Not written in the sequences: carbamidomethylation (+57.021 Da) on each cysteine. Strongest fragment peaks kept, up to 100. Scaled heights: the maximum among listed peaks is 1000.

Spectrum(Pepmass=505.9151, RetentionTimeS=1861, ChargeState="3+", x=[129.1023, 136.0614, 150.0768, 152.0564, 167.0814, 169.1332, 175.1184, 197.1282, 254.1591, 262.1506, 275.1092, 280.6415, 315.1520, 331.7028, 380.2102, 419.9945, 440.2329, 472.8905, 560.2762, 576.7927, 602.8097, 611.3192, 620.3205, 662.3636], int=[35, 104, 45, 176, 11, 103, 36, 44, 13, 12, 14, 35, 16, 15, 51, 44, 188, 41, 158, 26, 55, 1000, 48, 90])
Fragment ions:
y11-H3PO4(2+): 611.3192
y5: 560.2762
a2: 169.1332
b2: 197.1282
y12(3+): 472.8905
y1: 175.1184
y5(2+): 280.6415
y6-H3PO4(2+): 315.1520
int. PR: 254.1591
y2: 262.1506
Likeliest peptide: VPPREPLS(+79.97)PSNSR, 0.90
Calculated mass: 1514.7243 Da | Precursor mass error: -0.5 ppm | Share of listed intensity explained: 62% | Bonds covered: 5 of 12 | Taxon: Homo sapiens | Order taken from the database: P3-S8, P9-N11

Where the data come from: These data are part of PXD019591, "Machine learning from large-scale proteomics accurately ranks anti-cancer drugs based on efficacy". Sample source (organism): Homo sapiens. Conditions of this sample: material: cancer cell line. Protease: trypsin. Data were collected on Q Exactive Plus.